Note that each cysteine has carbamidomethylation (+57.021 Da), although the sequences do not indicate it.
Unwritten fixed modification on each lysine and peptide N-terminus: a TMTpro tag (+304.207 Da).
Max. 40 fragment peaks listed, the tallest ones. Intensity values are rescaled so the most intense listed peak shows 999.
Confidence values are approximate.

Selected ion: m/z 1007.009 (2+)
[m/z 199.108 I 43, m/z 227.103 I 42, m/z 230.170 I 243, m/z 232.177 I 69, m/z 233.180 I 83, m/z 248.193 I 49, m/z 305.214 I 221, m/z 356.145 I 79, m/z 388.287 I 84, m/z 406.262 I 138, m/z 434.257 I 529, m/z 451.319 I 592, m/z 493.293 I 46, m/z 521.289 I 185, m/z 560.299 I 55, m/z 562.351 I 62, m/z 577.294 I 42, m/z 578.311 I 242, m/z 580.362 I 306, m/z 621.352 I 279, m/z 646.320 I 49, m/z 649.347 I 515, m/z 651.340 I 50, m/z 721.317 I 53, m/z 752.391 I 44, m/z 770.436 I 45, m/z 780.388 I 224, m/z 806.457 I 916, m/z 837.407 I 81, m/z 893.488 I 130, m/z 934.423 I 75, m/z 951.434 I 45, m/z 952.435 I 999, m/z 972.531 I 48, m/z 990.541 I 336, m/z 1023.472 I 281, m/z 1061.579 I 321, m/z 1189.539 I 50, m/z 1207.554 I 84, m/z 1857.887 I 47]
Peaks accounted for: 199.108 int. PE-CO, 227.103 int. PE, 305.214 intact tag, 356.145 int. PEE, 406.262 a1, 434.257 b1, 451.319 y1, 493.293 a2, 521.289 b2, 560.299 b3-H2O, 562.351 y2-H2O, 578.311 b3, 580.362 y2, 621.352 a4, 649.347 b4, 752.391 a5, 780.388 b5, 806.457 y4, 837.407 b6, 893.488 y5, 934.423 b7-H2O, 952.435 b7, 972.531 y6-H2O, 990.541 y6, 1023.472 b8, 1061.579 y7, 1189.539 b10-H2O, 1207.554 b10
Top candidate: ESGAMGDAPSPEEK (confidence 99%)
Molecular formula: C72[13C]14H139N17[15N]4O31S; Calculated monoisotopic mass: 2012.0018 Da; Matched intensity: 89%; Bonds covered: 12 of 13; Taxon: Rattus norvegicus; Precursor neutral mass: 2012.003 Da; Order not fixed by the main ion series: P11-E12

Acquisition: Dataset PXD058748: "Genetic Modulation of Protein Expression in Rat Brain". Species of origin: Rattus norvegicus. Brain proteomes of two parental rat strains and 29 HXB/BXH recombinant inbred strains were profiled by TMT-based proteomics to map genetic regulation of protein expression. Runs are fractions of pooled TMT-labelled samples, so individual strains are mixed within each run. Conditions of this sample: material: whole brain. The digesting enzyme was trypsin. Precursors were fragmented using HCD; instrument: Orbitrap Fusion.